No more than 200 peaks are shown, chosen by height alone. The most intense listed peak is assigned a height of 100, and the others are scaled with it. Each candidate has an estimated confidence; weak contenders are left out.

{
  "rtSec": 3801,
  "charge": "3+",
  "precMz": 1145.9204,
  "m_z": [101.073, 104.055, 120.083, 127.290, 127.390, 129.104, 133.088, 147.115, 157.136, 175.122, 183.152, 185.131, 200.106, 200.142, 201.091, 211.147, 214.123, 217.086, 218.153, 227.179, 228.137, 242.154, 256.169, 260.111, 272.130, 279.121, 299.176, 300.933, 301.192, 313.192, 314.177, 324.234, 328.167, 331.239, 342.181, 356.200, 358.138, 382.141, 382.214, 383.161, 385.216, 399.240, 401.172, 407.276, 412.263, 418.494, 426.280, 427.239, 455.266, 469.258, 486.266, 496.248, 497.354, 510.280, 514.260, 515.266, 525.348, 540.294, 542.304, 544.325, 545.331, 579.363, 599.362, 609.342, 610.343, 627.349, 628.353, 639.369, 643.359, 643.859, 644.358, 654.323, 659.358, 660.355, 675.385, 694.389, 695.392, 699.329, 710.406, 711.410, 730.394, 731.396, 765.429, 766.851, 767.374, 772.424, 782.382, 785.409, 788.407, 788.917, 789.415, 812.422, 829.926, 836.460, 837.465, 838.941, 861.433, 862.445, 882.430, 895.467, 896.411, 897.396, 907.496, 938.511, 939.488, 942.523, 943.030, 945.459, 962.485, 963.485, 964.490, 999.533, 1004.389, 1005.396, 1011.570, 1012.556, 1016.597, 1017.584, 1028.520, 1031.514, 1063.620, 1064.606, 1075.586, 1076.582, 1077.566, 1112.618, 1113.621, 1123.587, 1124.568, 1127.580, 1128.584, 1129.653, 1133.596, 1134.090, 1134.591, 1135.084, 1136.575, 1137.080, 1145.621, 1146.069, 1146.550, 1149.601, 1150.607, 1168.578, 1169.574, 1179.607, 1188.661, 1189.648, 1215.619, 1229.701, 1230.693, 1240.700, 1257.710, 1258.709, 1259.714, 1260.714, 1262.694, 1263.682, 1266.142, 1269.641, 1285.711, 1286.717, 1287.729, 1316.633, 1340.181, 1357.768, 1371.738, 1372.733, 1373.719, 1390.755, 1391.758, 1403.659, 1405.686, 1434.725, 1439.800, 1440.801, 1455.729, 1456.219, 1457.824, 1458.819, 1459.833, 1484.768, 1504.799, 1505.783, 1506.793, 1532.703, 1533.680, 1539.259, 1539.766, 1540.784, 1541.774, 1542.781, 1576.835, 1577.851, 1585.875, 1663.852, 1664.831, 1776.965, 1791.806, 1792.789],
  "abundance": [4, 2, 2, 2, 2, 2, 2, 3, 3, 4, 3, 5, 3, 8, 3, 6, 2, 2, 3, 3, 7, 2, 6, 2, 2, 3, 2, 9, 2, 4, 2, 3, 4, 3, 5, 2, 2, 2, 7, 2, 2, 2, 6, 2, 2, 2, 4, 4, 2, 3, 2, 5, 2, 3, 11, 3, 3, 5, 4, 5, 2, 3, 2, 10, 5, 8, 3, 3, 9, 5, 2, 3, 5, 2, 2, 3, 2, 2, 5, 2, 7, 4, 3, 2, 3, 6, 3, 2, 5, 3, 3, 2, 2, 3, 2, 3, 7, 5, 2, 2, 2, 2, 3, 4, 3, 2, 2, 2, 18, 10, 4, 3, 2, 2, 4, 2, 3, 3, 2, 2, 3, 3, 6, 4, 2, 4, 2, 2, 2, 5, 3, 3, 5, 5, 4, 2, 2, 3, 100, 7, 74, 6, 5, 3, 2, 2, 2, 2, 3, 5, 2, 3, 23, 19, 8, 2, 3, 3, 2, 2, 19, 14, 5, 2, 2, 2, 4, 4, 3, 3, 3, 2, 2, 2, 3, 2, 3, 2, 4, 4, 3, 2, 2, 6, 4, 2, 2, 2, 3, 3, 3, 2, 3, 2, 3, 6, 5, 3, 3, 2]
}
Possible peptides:
- ALALGVTM(ox)M(ox)TYPDAVQEQIMQTTSIAVAGAHGK [0.45]
- ALALGVTMM(ox)TYPDAVQEQIM(ox)QTTSIAVAGAHGK [0.25]
- ALALGVTM(ox)MTYPDAVQEQIM(ox)QTTSIAVAGAHGK [0.20]
Positional isomers that this scan does not fully resolve.
Interpreted peaks for the first candidate: b3 (256.17); y8 (710.41); y6 (540.29); b2 (185.13); b5 (426.28); y14 (1371.74); Q immonium (101.07); y11 (1011.57); y14 isotope (1372.73); y12 (1112.62); y5 (469.26); b6 (525.35); y1 (147.12); y7 (639.37); a2 (157.14); a6 (497.35); y12 isotope (1113.62); M immonium (104.06); y1-H2O (129.10); y26++ (1405.69); y8 isotope (711.41)
Apparently also in the isolation window: EAAEILSANGAIDQAAADTFIAK [z=2] - b2 (201.09); y2 (218.15); b3 (272.13); y3 (331.24); b4 (401.17); b5 (514.26); y5 (579.36); y6 (694.39); y7 (765.43); y8 (836.46); y9 (907.50); y12 (1263.68); y15 (1505.78); y17 (1663.85)

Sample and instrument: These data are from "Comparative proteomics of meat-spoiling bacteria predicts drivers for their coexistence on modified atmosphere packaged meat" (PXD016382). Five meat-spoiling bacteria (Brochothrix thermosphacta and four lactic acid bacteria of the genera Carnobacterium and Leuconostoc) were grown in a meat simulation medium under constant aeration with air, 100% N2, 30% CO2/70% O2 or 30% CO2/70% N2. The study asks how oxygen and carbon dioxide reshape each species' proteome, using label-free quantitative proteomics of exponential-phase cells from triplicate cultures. The sample: material: bacterial cells; medium: meat simulation medium; time: exponential growth phase. The digest was prepared with trypsin. Note that the data were acquired on Q Exactive HF-X with HCD fragmentation.